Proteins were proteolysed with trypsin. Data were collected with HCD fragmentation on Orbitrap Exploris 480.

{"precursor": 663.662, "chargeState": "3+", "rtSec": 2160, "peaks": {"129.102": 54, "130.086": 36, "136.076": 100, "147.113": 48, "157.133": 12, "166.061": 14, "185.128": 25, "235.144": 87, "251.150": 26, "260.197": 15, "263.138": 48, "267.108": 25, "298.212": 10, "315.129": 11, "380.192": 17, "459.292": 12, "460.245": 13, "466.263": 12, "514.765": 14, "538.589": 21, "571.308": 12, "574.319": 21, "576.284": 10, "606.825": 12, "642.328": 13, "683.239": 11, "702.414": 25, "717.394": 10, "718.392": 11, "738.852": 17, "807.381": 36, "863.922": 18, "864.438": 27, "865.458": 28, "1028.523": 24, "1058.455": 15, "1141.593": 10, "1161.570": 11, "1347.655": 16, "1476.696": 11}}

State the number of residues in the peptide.
16 amino acid residues.

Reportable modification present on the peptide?
Nope.

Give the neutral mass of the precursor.
The value is 1987.964 Da, the product of (m/z − 1.00728) and 3.

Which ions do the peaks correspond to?
ion	m/z
y1	147.113
y2	260.197
y4	459.292
y5	574.319
y6	702.414
y8^2	466.263
y10	1161.570
y11	1347.655
y12	1476.696
y12^2	738.852
y13^2	807.381
y13^3	538.589
y14^2	863.922
y14^3	576.284
b2	263.138
b5	642.328
b8	1058.455
y1-18	129.102
y1-17	130.086
a2	235.144
int(AL-28)	157.133
int(AL)	185.128
int(IH)	251.150
int(HE)	267.108
int(DQA)	315.129
int(IHE)	380.192
imm(Y)	136.076

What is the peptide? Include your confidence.
1. YVIHEWDDTQKDQALK - confident